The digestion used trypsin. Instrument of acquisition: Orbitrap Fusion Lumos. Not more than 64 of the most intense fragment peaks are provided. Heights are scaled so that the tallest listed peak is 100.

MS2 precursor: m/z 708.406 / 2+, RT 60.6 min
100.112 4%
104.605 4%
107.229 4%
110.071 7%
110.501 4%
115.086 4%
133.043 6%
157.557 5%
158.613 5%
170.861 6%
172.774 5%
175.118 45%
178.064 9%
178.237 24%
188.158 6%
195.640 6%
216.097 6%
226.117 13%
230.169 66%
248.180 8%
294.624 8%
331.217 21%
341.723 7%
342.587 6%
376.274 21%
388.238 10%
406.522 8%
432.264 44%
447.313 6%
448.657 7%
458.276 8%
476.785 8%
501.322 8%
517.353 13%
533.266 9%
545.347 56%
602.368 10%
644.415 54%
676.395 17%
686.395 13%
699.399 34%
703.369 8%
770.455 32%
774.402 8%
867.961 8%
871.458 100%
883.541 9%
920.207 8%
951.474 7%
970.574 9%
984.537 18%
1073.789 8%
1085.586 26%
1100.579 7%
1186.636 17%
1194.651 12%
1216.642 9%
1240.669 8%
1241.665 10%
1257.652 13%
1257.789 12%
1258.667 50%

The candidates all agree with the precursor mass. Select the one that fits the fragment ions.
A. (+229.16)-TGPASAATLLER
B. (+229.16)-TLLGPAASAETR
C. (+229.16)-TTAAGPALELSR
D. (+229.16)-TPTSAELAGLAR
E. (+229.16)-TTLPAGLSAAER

Best fit: E

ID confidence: confident, 99%
Annotation: 175.12 y1, 226.12 PAG internal, 230.17 cleaved tag, 331.22 b1, 432.26 b2, 517.35 a3, 533.27 y5, 545.35 b3, 699.40 precursor-18^2, 703.37 y7, 770.46 b6, 774.40 y8, 871.46 y9, 883.54 b7, 970.57 b8, 984.54 y10, 1085.59 y11